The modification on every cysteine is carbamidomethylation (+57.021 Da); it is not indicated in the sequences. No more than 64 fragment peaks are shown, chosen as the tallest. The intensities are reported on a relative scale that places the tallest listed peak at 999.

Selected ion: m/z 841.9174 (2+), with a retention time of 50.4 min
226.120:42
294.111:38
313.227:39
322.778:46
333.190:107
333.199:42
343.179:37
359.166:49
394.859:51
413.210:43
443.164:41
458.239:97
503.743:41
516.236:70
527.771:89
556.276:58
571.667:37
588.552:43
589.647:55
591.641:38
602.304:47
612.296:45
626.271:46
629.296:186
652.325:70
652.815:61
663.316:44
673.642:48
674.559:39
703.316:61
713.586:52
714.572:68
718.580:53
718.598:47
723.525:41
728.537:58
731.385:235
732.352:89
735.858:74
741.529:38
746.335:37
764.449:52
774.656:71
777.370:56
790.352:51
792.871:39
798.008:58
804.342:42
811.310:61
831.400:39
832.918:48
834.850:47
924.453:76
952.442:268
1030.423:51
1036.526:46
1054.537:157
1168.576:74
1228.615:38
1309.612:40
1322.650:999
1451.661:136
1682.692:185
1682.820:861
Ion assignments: 343.179 is b(4)-H2O, 359.166 is internal-GGFP, 458.239 is b(5), 527.771 is y(10)(2+), 556.276 is y(11)(2+), 629.296 is b(8), 652.815 is y(14)-H2O(2+), 731.385 is y(7), 832.918 is prec-H2O(2+), 924.453 is a(11), 952.442 is b(11), 1036.526 is y(10)-H2O, 1054.537 is y(10), 1168.576 is y(12), 1322.650 is y(14), 1682.820 is prec
Proposed sequence: VGGFPGGGPPEPGSETLK
Assignment confidence: strong
Mods: none; Formula: C75H115N19O25; Precursor error: -6.5 ppm; Intensity explained: 56%; Cleavages seen: 6 of 17; Source protein: Sal-like protein 4 (SALL4, A0AAA9S6K0); Location: 573-590; Organism: Bos taurus; Observed mass: 1681.820 Da; Stretches of unproven order: V1-F4, P9-E11, P12-K18

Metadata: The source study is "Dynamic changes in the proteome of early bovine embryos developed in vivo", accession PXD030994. The origin of the sample is Bos taurus. Conditions of this sample: strain: Holstein (donor dams); material: pooled embryos; setting: developed in vivo; time: blastocyst. The digest was prepared with trypsin. Instrument of acquisition: timsTOF Pro.